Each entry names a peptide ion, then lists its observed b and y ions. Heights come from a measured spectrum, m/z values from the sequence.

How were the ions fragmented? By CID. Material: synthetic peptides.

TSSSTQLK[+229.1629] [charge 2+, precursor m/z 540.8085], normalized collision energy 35
189.087 <3> [b2]; 359.737 <7> [y4^2+]; 363.151 <3> [b4];
376.276 <100> [y1]; 403.253 <3> [y5^2+]; 446.769 <45> [y6^2+];
464.199 <31> [b5]; 489.360 <69> [y2]; 490.285 <29> [y7^2+];
592.257 <16> [b6]; 617.418 <33> [y3]; 705.341 <27> [b7];
718.466 <16> [y4]; 805.498 <8> [y5]; 892.530 <7> [y6]

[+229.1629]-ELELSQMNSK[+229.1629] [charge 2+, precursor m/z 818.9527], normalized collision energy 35
359.213 <38> [b1]; 376.276 <20> [y1]; 463.308 <23> [y2];
472.297 <30> [b2]; 577.351 <39> [y3]; 601.339 <100> [b3];
708.391 <39> [y4]; 714.424 <64> [b4]; 801.456 <51> [b5];
836.450 <26> [y5]; 923.482 <82> [y6]; 929.514 <29> [b6];
1036.566 <69> [y7]; 1060.555 <23> [b7]; 1165.608 <37> [y8];
1174.598 <18> [b8]; 1261.630 <12> [b9]; 1278.693 <41> [y9]

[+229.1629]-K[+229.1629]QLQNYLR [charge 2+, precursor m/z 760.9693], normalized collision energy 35
288.203 <2> [y2]; 451.266 <6> [y3]; 478.818 <19> [b4^2+];
535.840 <77> [b5^2+]; 565.309 <14> [y4]; 587.428 <35> [b1];
617.371 <100> [b6^2+]; 673.913 <73> [b7^2+]; 693.368 <14> [y5];
715.487 <21> [b2]; 806.452 <22> [y6]; 828.571 <16> [b3];
934.510 <46> [y7]; 956.629 <23> [b4]; 1070.672 <18> [b5];
1233.736 <22> [b6]; 1346.820 <53> [b7]

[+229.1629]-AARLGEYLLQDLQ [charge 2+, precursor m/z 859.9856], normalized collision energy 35
495.782 <1> [b7^2+]; 503.246 <1> [y4]; 528.346 <2> [b3];
552.324 <2> [b8^2+]; 608.866 <4> [b9^2+]; 616.330 <1> [y5];
672.896 <9> [b10^2+]; 698.451 <1> [b5]; 729.414 <3> [y6];
730.409 <100> [b11^2+]; 786.951 <26> [b12^2+]; 827.494 <21> [b6];
892.477 <1> [y7]; 990.557 <2> [b7]; 1103.641 <5> [b8];
1216.725 <7> [b9]; 1344.784 <3> [b10]; 1418.764 <2> [y12];
1459.811 <3> [b11]; 1572.895 <3> [b12]

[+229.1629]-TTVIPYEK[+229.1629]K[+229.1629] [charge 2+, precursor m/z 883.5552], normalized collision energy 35
331.218 <5> [b1]; 376.276 <3> [y1]; 432.266 <13> [b2];
513.323 <8> [y4^2+]; 531.334 <39> [b3]; 561.850 <9> [y5^2+];
618.392 <3> [y6^2+]; 644.418 <53> [b4]; 667.926 <2> [y7^2+];
695.921 <5> [b8^2+]; 718.450 <4> [y8^2+]; 733.534 <14> [y2];
862.576 <7> [y3]; 904.534 <1> [b6]; 1025.640 <3> [y4];
1033.577 <5> [b7]; 1122.692 <100> [y5]; 1235.776 <21> [y6];
1334.845 <5> [y7]; 1390.835 <2> [b8]; 1435.892 <6> [y8]

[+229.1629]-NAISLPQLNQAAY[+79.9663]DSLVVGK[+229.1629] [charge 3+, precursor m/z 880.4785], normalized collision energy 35
344.213 <4> [b1]; 376.276 <50> [y1]; 415.250 <6> [b2];
416.279 <6> [y6^2+]; 433.297 <100> [y2]; 473.792 <8> [y7^2+];
528.334 <21> [b3]; 532.366 <83> [y3]; 595.307 <4> [y8^2+];
615.366 <10> [b4]; 630.826 <8> [y9^2+]; 631.434 <69> [y4];
666.344 <10> [y10^2+]; 728.450 <65> [b5]; 730.373 <17> [y11^2+];
744.518 <12> [y5]; 787.395 <10> [y12^2+]; 825.503 <12> [b6];
831.550 <58> [y6]; 843.937 <12> [y13^2+]; 907.966 <6> [y14^2+];
946.577 <10> [y7]; 953.562 <10> [b7]; 956.493 <23> [y15^2+];
1013.035 <6> [y16^2+]; 1056.551 <10> [y17^2+]; 1066.646 <15> [b8];
1113.093 <6> [y18^2+]; 1148.611 <6> [y19^2+]; 1180.689 <10> [b9];
1189.607 <6> [y8]; 1260.644 <8> [y9]; 1308.747 <10> [b10];
1331.681 <4> [y10]; 1379.784 <6> [b11]; 1450.822 <6> [b12]

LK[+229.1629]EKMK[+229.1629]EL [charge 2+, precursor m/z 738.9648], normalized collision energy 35
471.349 <24> [b2]; 503.794 <2> [y6^2+]; 600.392 <61> [b3];
608.896 <24> [b6^2+]; 618.402 <73> [y3]; 673.418 <100> [b7^2+];
682.423 <57> [y7^2+]; 877.538 <41> [y5]; 1006.580 <47> [y6]

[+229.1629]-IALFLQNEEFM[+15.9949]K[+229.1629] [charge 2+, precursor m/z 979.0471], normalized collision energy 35
343.254 <46> [b1]; 376.276 <46> [y1]; 414.291 <53> [b2];
523.311 <35> [y2]; 527.375 <83> [b3]; 642.329 <2> [y8^2+];
670.380 <32> [y3]; 674.444 <100> [b4]; 787.528 <86> [b5];
799.422 <40> [y4]; 807.924 <1> [y11^2+]; 915.586 <78> [b6];
928.465 <32> [y5]; 1029.629 <21> [b7]; 1042.508 <41> [y6];
1158.672 <40> [b8]; 1170.566 <42> [y7]; 1283.650 <52> [y8];
1287.715 <44> [b9]; 1430.719 <42> [y9]; 1434.783 <20> [b10];
1543.803 <23> [y10]; 1581.818 <23> [b11]; 1614.840 <40> [y11]